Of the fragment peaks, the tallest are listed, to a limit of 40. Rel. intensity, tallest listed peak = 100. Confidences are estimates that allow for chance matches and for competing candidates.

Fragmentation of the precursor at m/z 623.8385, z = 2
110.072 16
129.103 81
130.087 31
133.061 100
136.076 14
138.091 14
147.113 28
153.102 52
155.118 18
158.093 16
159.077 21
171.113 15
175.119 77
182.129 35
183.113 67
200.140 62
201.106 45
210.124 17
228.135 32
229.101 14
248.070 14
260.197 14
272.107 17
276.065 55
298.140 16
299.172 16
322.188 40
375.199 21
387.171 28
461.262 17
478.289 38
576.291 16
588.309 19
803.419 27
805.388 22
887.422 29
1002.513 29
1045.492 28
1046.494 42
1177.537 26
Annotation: 175.119 -> y1 +R | 322.188 -> y2 +F | 478.289 -> y3 +R | 228.135 -> b2 +QV | 299.172 -> b3 +A | 158.093 -> y1-17 | 461.262 -> y3-17 | 576.291 -> y4-17 | 803.419 -> y6-17 | 1002.513 -> y8-17 | 210.124 -> b2-18 | 200.140 -> a2
Rank 1: QVAQNLDRFR - 99%
Modifications: none
Error: +3.7 ppm
Explained intensity: 30%
Bond coverage: 5 of 9
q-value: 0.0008
Protein match: Delta-1-pyrroline-5-carboxylate dehydrogenase, mitochondrial (Aldh4a1, Q8CHT0)
Taxon: Mus musculus
Neutral mass: 1245.662 Da

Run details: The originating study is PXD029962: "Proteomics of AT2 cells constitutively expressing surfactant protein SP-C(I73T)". Origin (species): Mus musculus. Sample conditions: strain: C57BL/6J; material: isolated lung alveolar type 2 cells; genotype: wild type (WT/CreERT). The digesting enzyme was trypsin. The measurements used Q Exactive HF as the mass spectrometer and HCD for fragmentation.